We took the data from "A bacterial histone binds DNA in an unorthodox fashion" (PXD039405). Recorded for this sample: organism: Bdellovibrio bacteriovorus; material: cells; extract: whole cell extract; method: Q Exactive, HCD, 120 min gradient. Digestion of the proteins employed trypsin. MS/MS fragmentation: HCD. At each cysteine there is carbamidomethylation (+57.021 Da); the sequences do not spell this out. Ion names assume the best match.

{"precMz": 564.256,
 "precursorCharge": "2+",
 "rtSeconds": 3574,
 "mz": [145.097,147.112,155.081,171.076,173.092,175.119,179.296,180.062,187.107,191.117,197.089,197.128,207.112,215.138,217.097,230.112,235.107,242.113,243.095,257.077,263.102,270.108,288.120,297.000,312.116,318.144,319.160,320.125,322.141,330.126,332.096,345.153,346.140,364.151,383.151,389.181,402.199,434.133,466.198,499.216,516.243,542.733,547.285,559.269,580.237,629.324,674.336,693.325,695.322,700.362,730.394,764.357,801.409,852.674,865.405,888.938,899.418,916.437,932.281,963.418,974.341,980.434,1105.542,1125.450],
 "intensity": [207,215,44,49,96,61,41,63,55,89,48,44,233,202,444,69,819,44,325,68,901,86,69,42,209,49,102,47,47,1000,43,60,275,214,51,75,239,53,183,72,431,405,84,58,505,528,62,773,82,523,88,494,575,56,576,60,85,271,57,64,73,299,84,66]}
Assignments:
| m/z | ion |
|---|---|
| 147.112 | y1 |
| 319.160 | y3 |
| 466.198 | y4 |
| 580.237 | y5 |
| 693.325 | y6 |
| 764.357 | y7 |
| 865.405 | y8 |
| 980.434 | y9 |
| 263.102 | b2 |
| 364.151 | b3 |
| 402.199 | y4-64 |
| 516.243 | y5-64 |
| 629.324 | y6-64 |
| 700.362 | y7-64 |
| 801.409 | y8-64 |
| 916.437 | y9-64 |
| 963.418 | y9-17 |
| 346.140 | b3-18 |
| 235.107 | a2 |
| 145.097 | internal-TA-28 |
| 155.081 | internal-TA-18 |
| 173.092 | internal-TA |
| 270.108 | internal-DTA-18 |
| 288.120 | internal-DTA |
| 434.133 | internal-NM(+15.99)GD |
Match: FDTALNM(+15.99)GDK
Confidence: 99%
Formula: C47H74N12O18S
Theoretical neutral mass: 1126.4965 Da
Backbone bonds with an ion: 8 of 9